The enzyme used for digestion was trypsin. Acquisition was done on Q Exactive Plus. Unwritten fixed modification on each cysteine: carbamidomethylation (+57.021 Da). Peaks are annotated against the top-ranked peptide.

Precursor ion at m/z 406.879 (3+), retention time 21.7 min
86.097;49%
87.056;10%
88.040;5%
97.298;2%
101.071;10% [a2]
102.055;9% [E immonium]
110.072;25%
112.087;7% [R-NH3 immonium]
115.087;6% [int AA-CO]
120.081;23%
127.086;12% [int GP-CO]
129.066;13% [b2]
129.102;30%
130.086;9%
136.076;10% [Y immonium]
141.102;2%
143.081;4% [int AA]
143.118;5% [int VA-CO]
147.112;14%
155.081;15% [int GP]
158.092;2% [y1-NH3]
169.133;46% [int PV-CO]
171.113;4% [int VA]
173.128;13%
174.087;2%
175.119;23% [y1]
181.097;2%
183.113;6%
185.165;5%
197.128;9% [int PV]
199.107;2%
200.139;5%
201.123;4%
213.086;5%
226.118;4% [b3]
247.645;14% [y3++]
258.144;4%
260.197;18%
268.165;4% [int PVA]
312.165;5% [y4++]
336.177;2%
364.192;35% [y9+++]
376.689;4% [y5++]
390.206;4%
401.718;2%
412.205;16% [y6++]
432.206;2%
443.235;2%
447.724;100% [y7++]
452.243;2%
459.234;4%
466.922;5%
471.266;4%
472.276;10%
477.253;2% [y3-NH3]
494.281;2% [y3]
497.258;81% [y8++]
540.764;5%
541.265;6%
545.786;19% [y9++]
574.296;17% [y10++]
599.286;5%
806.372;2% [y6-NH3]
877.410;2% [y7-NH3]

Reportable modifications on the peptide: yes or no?
No modification to report.

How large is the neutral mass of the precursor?
Applying (m/z − 1.00728) × 3 yields 1217.615 Da.

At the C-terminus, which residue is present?
R, arginine.

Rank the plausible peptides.
AGPVAAEEYRR (near certain)